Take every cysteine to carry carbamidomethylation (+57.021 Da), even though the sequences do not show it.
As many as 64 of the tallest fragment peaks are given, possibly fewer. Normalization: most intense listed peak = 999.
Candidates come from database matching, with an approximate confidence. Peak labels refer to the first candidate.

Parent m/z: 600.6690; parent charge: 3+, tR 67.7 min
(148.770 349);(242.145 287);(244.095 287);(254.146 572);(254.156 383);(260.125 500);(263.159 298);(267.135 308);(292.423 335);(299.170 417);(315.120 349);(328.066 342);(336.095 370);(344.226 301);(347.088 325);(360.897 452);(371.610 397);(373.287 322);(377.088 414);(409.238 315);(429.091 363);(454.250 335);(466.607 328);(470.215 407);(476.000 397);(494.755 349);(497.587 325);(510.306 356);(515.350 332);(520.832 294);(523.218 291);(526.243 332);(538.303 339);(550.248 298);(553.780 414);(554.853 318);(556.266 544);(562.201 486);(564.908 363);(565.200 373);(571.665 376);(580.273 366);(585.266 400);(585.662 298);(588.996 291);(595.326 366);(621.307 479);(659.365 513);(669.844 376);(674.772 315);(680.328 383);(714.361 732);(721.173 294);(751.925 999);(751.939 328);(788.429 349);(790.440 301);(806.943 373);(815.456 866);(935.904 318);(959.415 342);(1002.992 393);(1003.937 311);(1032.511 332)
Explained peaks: no assignments
Peptide call: no confident match

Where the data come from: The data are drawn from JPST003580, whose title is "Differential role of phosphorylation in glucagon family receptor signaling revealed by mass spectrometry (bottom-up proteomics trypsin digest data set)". Taxon: Homo sapiens. Recorded for this sample: strain: FreeStyle 293-F; material: cells; treatment: biotinylated GCGR agonist; dose: 1 µM; time: 10 min. The peptides result from digestion with trypsin.